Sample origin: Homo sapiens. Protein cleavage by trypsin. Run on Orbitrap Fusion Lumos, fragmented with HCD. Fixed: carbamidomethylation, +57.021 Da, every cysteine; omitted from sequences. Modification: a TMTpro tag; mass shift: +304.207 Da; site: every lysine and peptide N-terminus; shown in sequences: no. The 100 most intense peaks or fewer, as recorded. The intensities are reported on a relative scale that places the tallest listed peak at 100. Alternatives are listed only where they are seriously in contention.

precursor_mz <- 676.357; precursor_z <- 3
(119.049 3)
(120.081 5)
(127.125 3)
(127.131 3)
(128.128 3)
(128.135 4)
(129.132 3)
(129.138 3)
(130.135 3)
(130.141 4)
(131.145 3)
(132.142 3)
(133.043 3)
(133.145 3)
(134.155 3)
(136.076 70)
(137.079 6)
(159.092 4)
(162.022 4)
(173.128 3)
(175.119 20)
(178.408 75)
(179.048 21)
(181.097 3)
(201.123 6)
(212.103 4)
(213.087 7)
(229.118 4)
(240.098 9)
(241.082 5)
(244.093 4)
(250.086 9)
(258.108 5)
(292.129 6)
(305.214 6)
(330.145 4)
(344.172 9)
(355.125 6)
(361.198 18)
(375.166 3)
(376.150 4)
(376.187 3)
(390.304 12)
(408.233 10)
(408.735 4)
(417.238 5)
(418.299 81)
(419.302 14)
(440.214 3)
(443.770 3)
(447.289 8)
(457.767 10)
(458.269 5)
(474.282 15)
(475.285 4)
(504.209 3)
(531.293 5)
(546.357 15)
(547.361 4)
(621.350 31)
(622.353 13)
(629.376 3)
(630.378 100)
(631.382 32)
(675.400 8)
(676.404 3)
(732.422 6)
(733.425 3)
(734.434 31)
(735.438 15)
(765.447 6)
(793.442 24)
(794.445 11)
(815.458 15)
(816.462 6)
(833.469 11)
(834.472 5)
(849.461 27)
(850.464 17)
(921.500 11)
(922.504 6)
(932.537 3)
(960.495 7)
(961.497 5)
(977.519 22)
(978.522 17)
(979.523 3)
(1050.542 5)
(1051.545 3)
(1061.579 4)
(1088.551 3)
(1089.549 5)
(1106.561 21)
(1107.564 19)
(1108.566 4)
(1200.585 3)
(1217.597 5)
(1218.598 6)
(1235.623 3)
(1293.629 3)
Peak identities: 120.081: F immonium | 127.125: tag reporter | 127.131: tag reporter | 128.128: tag reporter | 128.135: tag reporter | 129.132: tag reporter | 129.138: tag reporter | 130.135: tag reporter | 130.141: tag reporter | 131.145: tag reporter | 132.142: tag reporter | 133.145: tag reporter | 134.155: tag reporter | 136.076: Y immonium | 137.079: Y immonium isotope | 159.092: W immonium | 175.119: y1 | 201.123: internal DI-CO | 213.087: internal PD | 229.118: internal DI | 240.098: internal QE-H2O | 244.093: internal QD | 258.108: internal QE | 292.129: internal YQ | 305.214: tag ion | 344.172: y2-NH3 | 361.198: y2 | 376.150: internal PDY | 376.187: internal DIF | 390.304: a1 | 418.299: b1 | 419.302: b1 isotope | 474.282: y3 | 475.285: y3 isotope | 504.209: internal PDYQ | 621.350: y4 | 622.353: y4 isotope | 630.378: b3 | 631.382: b3 isotope | 734.434: y5 | 735.438: y5 isotope | 765.447: a4 | 793.442: b4 | 794.445: b4 isotope | 849.461: y6 | 850.464: y6 isotope | 921.500: b5 | 922.504: b5 isotope | 960.495: y7-NH3 | 961.497: y7-NH3 isotope | 977.519: y7 | 978.522: y7 isotope | 979.523: y7 2nd isotope | 1050.542: b6 | 1051.545: b6 isotope | 1088.551: y8-H2O | 1106.561: y8 | 1107.564: y8 isotope | 1108.566: y8 2nd isotope | 1217.597: y9-NH3 | 1218.598: y9-NH3 isotope | 1293.629: b8
Putative IDs:
  LPDYQEQDIFLWR, 50%
  IPDYQEQDIFLWR, 50%
The sequence fits with Ile and with Leu.
Measured neutral mass: 2026.049 Da
Probably co-isolated: AAVEGTVEAGATVESTAC (3+), giving 179.048: y1 | 250.086: y2 | 447.289: b2 | 546.357: b3 | 675.400: b4 | 732.422: b5 | 833.469: b6 | 932.537: b7 | 1061.579: b8